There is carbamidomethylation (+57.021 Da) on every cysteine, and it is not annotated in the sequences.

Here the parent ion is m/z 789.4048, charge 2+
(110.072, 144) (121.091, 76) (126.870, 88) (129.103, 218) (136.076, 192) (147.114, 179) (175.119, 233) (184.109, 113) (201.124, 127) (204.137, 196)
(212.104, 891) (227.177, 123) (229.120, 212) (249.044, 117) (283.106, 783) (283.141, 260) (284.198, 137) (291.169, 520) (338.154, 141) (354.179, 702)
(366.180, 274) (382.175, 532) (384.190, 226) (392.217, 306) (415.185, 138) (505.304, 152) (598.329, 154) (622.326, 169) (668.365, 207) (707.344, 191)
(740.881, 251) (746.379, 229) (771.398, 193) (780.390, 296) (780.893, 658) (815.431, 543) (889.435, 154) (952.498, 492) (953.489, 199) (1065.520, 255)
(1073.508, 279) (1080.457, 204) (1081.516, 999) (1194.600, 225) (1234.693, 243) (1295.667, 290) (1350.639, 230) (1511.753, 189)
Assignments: Imm-H at 110.072, y1-H2O at 129.103, Imm-Y at 136.076, y1 at 147.114, a2 at 184.109, y2 at 204.137, b2 at 212.104, b3 at 283.141, y3 at 291.169, b4-H2O at 366.180, b4 at 384.190, y4 at 392.217, y5 at 505.304, y6 at 668.365, b13-H2O++ at 707.344, y13++ at 740.881, precursor-H2O++ at 780.390, precursor-NH3++ at 780.893, y7 at 815.431, y8 at 952.498, b9 at 1073.508, y10 at 1194.600, y11 at 1295.667
Potential peptides:
  PNATLEHFYLTSGK (confident, 99%)
Chemical formula: C72H108N18O22
Calculated monoisotopic mass: 1576.7886 Da
Error: +4.1 ppm
Backbone bonds with an ion: 12 of 13
Residues whose order the peaks leave open: L5-E6

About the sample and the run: Source species: Homo sapiens. Fragmentation was done with HCD.